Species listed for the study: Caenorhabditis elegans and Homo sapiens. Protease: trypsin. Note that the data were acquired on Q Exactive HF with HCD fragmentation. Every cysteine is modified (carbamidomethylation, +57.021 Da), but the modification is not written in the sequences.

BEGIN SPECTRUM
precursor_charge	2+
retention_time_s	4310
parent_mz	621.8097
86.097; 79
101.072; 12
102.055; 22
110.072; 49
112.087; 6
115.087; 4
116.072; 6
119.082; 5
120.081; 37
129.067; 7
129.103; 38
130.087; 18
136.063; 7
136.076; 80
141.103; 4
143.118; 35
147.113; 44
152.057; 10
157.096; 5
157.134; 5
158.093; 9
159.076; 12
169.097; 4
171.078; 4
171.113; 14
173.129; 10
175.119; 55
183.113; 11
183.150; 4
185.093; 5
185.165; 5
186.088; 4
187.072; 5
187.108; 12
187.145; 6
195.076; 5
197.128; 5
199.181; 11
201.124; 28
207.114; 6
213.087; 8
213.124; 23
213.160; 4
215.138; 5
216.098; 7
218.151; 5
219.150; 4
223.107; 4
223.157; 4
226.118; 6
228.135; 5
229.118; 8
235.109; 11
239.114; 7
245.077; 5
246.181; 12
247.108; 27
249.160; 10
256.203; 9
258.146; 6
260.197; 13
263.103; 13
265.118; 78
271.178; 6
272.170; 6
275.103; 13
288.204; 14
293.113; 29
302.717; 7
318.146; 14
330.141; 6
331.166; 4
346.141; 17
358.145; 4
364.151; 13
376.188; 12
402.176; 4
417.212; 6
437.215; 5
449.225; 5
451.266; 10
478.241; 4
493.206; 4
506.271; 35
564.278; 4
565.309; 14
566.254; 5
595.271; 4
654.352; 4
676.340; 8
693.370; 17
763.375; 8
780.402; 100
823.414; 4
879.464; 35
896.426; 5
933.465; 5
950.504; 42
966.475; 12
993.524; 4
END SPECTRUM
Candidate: EYAVSQNYLR - 99%
Modified residues: none
Peak assignments: 780.402 [y6+], 136.076 [immonium Y], 86.097 [immonium L/I], 265.118 [a2+], 175.119 [y1+], 950.504 [y8+], 143.118 [AV-CO internal], 879.464 [y7+], 293.113 [b2+], 102.055 [a1+], 346.141 [b3-H2O+], 693.370 [y5+], 288.204 [y2+], 171.113 [AV internal], 565.309 [y4+], 275.103 [b2-H2O+], 364.151 [b3+], 187.108 [VS internal], 101.072 [immonium Q], 235.109 [YA internal], 451.266 [y3+], 158.093 [y1-NH3+], 676.340 [y5-NH3+], 763.375 [y6-NH3+], 216.098 [SQ internal], 207.114 [YA-CO internal], 271.178 [y2-NH3+], 330.141 [SQN internal], 112.087 [immonium R-NH3], 258.146 [AVS internal], 493.206 [SQNY internal], 169.097 [VS-H2O internal]